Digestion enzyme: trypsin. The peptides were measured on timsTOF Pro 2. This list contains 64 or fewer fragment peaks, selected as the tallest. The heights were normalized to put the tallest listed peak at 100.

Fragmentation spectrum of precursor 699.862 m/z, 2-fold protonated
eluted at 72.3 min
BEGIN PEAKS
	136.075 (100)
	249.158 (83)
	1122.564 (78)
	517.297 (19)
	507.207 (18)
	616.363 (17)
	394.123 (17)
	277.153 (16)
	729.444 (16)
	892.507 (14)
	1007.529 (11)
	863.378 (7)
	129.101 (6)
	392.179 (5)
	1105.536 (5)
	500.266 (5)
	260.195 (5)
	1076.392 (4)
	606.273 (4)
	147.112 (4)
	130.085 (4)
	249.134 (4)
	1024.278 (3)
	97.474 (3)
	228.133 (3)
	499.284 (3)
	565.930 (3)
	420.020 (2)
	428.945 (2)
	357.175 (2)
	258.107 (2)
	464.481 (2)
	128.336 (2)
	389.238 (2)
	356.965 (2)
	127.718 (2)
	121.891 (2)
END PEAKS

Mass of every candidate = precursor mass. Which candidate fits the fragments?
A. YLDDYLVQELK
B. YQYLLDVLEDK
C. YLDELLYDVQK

The answer is YLDDYLVQELK, option A.

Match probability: 99%
Ions assigned: 129.101 -> y1-H2O, 130.085 -> y1-NH3, 136.075 -> Y immonium, 147.112 -> y1, 228.133 -> int(VQ), 249.158 -> a2, 258.107 -> int(QE), 260.195 -> y2, 277.153 -> b2, 357.175 -> int(VQE), 389.238 -> y3, 392.179 -> b3, 394.123 -> int(DDY), 499.284 -> y4-H2O, 500.266 -> y4-NH3, 507.207 -> b4, 517.297 -> y4, 616.363 -> y5, 729.444 -> y6, 892.507 -> y7, 1007.529 -> y8, 1105.536 -> y9-NH3, 1122.564 -> y9